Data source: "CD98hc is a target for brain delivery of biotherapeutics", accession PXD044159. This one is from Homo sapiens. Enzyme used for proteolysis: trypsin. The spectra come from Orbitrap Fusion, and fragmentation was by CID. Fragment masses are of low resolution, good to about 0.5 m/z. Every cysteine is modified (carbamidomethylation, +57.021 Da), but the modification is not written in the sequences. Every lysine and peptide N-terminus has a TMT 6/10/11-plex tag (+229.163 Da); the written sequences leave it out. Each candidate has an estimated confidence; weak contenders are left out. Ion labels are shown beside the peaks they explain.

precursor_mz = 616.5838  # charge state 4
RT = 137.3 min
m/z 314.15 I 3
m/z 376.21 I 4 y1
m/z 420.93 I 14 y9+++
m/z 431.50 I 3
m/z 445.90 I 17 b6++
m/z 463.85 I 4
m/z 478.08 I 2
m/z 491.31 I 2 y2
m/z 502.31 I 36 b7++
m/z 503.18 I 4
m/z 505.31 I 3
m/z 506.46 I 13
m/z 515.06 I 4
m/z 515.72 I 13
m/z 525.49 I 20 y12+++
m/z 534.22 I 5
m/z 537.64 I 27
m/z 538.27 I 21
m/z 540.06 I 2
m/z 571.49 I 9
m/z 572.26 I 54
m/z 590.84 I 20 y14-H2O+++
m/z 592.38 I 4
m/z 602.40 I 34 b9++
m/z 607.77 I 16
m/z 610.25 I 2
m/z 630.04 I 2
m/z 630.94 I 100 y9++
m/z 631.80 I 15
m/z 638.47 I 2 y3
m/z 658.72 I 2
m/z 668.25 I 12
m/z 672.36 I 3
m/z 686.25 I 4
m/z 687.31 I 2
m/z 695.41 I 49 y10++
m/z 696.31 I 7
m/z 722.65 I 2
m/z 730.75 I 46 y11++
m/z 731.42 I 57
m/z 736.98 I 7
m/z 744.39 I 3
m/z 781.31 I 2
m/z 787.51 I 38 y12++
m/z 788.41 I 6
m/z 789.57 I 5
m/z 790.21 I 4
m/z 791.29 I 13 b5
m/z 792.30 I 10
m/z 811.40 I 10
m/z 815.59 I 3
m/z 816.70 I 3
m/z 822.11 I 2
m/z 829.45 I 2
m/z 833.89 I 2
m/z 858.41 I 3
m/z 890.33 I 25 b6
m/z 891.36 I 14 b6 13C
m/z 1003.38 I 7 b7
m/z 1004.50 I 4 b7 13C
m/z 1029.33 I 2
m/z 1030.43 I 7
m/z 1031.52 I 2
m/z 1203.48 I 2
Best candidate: LGFEDVIAEPVTTHSFDK
Confidence in the match: high
Lower-ranked matches: none
Elemental formula: C107[13C]8H177N23[15N]2O34; Backbone bonds with an ion: 8 of 17; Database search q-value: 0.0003; Taxon: Homo sapiens; Neutral mass: 2462.306 Da; Order not fixed by the main ion series: L1-D5, P10-S15